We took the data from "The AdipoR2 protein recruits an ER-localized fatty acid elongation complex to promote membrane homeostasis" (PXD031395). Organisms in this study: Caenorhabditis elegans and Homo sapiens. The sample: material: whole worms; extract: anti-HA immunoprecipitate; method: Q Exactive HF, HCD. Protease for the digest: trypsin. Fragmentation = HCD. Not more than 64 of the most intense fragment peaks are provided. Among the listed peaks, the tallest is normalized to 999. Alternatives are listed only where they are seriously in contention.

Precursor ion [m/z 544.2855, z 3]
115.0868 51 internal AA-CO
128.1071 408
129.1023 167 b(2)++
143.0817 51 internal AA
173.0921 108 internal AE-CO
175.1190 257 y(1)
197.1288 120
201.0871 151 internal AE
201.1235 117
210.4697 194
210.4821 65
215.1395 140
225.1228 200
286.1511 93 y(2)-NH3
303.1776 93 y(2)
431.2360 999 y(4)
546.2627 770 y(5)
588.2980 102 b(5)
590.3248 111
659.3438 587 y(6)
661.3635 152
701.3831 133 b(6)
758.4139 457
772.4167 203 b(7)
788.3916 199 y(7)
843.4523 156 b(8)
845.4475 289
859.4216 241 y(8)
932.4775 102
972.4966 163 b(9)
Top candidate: KKTDDLAAELDGAQR
Estimated confidence: confident
Modified residues: none
Calculated monoisotopic mass: 1629.8322 Da
Precursor error: +1.5 ppm
Matched intensity: 66%
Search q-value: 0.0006
Species: Caenorhabditis elegans
Observed mass: 1629.835 Da
Residues whose order the peaks leave open: T3-D5, G12-A13